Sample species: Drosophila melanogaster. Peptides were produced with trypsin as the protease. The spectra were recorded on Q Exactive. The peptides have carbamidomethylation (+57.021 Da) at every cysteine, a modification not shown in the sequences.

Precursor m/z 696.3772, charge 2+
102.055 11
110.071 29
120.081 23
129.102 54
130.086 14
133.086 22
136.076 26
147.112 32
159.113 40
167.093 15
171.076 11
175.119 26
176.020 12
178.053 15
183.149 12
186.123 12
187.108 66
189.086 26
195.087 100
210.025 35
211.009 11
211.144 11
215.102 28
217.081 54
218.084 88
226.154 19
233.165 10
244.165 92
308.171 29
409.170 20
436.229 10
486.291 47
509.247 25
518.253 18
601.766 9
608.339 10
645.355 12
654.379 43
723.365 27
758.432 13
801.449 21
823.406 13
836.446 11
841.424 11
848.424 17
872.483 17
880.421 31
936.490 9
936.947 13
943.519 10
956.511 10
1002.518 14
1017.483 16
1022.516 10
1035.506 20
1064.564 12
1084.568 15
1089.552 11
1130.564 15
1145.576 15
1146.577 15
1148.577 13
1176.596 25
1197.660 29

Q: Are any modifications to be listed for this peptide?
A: No, none.

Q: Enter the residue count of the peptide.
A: Residues: 12.

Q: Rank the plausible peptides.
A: GHLQLDFHSIPK (confidence 0.99)

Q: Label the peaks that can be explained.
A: {"147.112": "y1", "244.165": "y2", "956.511": "y8", "1084.568": "y9", "1197.660": "y10", "195.087": "b2", "308.171": "b3", "436.229": "b4", "1035.506": "b9", "518.253": "b9 2+", "1148.577": "b10", "129.102": "y1-H2O", "130.086": "y1-NH3", "226.154": "y2-H2O", "1017.483": "b9-H2O", "509.247": "b9-H2O 2+", "1130.564": "b10-H2O", "167.093": "a2", "110.071": "imm H", "120.081": "imm F"}

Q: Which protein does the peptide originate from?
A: IP17567p (A1A748), residues 5 to 16; it is shared, with other genes numbering 2.